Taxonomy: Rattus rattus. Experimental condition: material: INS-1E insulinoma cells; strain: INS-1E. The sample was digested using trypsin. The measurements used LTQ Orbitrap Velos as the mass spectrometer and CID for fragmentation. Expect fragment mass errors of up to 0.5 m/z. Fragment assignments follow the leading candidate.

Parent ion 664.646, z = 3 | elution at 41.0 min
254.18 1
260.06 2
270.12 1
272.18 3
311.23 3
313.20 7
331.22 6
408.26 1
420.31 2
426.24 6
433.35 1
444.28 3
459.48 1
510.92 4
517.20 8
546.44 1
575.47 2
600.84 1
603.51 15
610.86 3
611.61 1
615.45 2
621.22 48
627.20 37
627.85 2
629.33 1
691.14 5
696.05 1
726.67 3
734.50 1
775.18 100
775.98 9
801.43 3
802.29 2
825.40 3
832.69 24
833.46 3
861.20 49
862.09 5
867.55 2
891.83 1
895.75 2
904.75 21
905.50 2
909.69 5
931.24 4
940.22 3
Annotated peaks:
510.92	y9^2
610.86	y11^2 +AE
691.14	y12^2 +C(cam)
726.67	y13^2 +A
775.18	y14^2 +P
517.20	y14^3
832.69	y15^2 +D
861.20	y16^2 +G
904.75	y17^2 +S
940.22	y18^2 +A
627.20	y18^3
272.18	b3 +(ac)-AAS
444.28	b5 +GD
909.69	b18^2
621.22	y18-18^3
311.23	b4-18
426.24	b5-18
825.40	b9-18
Match: (ac)-AASGDPAC(cam)AESYRSPLAAR - 99%
Molecular formula: C82H130N26O30S
Calculated monoisotopic mass: 1990.9167 Da
Intensity explained: 80%
Bond coverage: 10 of 18
Source protein: Adenylosuccinate lyase (Adsl, A6HSY1)
Location: 2-20